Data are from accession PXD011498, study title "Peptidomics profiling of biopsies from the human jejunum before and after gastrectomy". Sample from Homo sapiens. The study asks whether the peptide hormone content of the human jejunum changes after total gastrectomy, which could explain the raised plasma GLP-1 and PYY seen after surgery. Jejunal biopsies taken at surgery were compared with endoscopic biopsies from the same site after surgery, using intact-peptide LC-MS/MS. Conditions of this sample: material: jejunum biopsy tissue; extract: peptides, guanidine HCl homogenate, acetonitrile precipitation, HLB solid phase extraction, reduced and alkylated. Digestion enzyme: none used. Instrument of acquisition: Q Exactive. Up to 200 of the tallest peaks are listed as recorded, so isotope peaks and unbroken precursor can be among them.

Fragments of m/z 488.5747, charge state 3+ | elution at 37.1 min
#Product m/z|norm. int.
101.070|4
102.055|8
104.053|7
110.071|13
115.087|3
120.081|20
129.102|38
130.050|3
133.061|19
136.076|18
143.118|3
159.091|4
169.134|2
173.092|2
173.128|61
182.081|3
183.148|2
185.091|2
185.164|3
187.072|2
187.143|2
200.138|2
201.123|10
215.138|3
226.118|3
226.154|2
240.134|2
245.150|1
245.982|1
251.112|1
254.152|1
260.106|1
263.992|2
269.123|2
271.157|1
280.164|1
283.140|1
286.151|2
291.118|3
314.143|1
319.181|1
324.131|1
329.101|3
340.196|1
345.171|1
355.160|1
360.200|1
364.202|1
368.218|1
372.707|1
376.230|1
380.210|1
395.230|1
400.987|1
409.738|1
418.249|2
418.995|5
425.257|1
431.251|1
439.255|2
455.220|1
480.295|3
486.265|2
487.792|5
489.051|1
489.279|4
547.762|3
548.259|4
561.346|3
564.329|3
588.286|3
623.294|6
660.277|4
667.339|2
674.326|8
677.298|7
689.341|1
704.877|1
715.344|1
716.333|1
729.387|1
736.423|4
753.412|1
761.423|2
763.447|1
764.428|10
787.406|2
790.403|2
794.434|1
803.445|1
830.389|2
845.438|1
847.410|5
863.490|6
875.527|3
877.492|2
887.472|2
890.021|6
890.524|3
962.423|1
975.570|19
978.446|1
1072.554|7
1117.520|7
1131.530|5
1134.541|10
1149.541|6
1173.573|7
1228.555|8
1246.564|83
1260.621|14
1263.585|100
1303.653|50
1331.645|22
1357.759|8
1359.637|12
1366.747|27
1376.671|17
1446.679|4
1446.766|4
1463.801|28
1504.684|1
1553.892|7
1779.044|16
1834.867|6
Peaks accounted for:
  1263.585 y11
  1246.564 y11-NH3
  173.128 a2
  1303.653 a12
  1331.645 b12
  133.061 y1
  1376.671 y12
  1260.621 b11
  1359.637 y12-NH3
  201.123 b2
  1134.541 y10
  674.326 b6
  102.055 imm E
  104.053 imm M
  1072.554 b9
  677.298 y6
  1117.520 y10-NH3
  623.294 y11-H2O++
  847.410 y8
  548.259 y5
  660.277 y6-NH3
  187.072 y2-NH3
  486.265 b4
  787.406 b7
  286.151 internal ER
  830.389 y8-NH3
  978.446 y9
  260.106 internal MGA
  345.171 internal RMG
Candidate: SLERMGLERMGAN (confidence 99%)
Calculated mass: 1462.7021 Da; Matched intensity: 54%; Bonds covered: 11 of 12; Protein: Heterogeneous nuclear ribonucleoprotein M (HNRNPM, P52272); Position in protein: 575-587; Precursor neutral mass: 1462.702 Da; Residues whose order the peaks leave open: M10-G11